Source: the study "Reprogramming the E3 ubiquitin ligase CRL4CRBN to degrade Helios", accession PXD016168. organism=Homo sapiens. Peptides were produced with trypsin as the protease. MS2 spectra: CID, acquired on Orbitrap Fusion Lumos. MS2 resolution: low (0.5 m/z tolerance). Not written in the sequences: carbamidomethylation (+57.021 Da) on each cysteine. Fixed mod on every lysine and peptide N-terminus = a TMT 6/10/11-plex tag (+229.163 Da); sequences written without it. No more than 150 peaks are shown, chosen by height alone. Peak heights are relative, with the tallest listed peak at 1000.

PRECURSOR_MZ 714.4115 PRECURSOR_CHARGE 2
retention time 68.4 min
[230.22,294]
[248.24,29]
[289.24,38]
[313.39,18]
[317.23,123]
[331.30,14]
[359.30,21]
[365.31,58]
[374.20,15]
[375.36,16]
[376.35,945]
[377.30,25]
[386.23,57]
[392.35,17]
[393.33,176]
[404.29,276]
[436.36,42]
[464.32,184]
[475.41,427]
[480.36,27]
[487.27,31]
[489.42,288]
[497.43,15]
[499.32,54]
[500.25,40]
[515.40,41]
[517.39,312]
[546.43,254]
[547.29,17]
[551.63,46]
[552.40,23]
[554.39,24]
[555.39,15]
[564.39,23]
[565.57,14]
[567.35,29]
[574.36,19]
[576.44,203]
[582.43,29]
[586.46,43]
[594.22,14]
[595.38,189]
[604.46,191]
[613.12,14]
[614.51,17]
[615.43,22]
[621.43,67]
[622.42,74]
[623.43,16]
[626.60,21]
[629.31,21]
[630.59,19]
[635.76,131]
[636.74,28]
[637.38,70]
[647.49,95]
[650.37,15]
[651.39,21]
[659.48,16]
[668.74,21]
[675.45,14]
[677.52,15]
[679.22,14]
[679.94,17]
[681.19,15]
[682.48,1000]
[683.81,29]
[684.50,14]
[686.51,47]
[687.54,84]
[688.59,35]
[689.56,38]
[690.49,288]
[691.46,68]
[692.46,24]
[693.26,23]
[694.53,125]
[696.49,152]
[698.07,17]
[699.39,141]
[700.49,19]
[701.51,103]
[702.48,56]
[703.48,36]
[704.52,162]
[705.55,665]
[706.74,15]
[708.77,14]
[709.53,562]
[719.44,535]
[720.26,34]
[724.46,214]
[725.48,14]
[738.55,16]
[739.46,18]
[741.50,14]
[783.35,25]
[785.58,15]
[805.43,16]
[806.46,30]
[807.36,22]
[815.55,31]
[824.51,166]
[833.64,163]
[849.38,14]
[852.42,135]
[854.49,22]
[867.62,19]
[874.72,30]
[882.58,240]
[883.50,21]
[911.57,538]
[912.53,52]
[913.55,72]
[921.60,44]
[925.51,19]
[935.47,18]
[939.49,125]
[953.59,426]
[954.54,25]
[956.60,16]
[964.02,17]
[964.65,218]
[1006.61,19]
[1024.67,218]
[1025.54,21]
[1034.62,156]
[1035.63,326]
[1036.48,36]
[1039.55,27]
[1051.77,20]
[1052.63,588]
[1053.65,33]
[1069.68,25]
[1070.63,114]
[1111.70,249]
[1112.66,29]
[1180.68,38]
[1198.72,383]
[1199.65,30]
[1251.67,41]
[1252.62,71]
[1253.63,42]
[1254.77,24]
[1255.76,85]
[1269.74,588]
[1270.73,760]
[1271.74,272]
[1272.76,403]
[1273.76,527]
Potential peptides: {"SSISDYAVK": "99%"}
Modified residues: only the fixed ones; Molecular formula: C58[13C]8H108N12[15N]2O20; Calculated mass: 1426.8073 Da; Taxon: Homo sapiens; Observed mass: 1426.808 Da; Specificity: one end was not made by the enzyme
Explained peaks:
a1+: 289.24
b1+: 317.23
y1-NH3+: 359.30
y1+ or a2+: 376.35
b2-H2O+: 386.23
b2+: 404.29
y2+: 475.41
a3+: 489.42
b3-H2O+: 499.32
b3+: 517.39
y3+: 546.43
y3+ isotope: 547.29
a4+: 576.44
b4-H2O+: 586.46
b4+: 604.46
b5-H2O+: 701.51
b5-H2O+ isotope: 702.48
parent-H2O++: 705.55
y4+: 709.53
b5+: 719.44
b5+ isotope: 720.26
y5-H2O+: 806.46
y5+: 824.51
a6+: 854.49
b6+: 882.58
b6+ isotope: 883.50
y6+: 911.57
y6+ isotope: 912.53
b7+: 953.59
b7+ isotope: 954.54
y7+: 1024.67
y7+ isotope: 1025.54
b8-H2O+: 1034.62
b8+: 1052.63
b8+ isotope: 1053.65
y8+: 1111.70
y8+ isotope: 1112.66